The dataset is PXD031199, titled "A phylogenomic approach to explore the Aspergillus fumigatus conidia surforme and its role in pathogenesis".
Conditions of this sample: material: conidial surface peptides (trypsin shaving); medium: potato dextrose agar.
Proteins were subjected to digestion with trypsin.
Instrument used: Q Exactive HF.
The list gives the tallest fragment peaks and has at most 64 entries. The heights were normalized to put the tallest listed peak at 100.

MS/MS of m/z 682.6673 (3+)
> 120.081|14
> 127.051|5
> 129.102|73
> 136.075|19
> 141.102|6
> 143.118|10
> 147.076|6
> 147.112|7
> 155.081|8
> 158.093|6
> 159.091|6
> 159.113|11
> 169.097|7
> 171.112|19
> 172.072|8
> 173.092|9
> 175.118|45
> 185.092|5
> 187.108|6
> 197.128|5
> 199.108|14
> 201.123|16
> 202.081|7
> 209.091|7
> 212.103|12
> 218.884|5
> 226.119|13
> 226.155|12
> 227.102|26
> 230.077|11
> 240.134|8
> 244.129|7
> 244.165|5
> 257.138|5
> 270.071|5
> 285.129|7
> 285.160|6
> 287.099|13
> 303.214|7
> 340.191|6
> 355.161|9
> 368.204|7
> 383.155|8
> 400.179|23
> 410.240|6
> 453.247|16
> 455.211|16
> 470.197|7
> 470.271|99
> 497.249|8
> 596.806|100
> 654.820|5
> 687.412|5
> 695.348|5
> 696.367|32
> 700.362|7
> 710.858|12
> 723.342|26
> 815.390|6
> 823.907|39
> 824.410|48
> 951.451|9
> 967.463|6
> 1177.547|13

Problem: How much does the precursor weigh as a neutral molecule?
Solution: 2044.980 Da, which is the difference m/z − 1.00728 multiplied by 3.

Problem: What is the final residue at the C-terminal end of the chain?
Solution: That is arginine (R).

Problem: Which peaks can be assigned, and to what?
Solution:
143.118	a(2)
158.093	y(1)-NH3
171.112	b(2)
172.072	GN internal
175.118	y(1)
199.108	PT internal
202.081	ND-CO internal
209.091	PE-H2O internal
212.103	PN internal
227.102	PE internal
230.077	ND internal
287.099	GND internal
368.204	PNR internal
383.155	b(4)-NH3
400.179	b(4)
453.247	y(4)-NH3
455.211	DPEL internal
470.271	y(4)
497.249	PNRE internal
596.806	y(10)²⁺
696.367	y(6)
710.858	y(12)²⁺
723.342	PNREPE internal
815.390	y(14)-NH3²⁺
823.907	y(14)²⁺
824.410	y(14)²⁺+i
951.451	b(9)

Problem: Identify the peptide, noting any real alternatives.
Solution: LGNDPELDPNREPEPPTR, probability 99%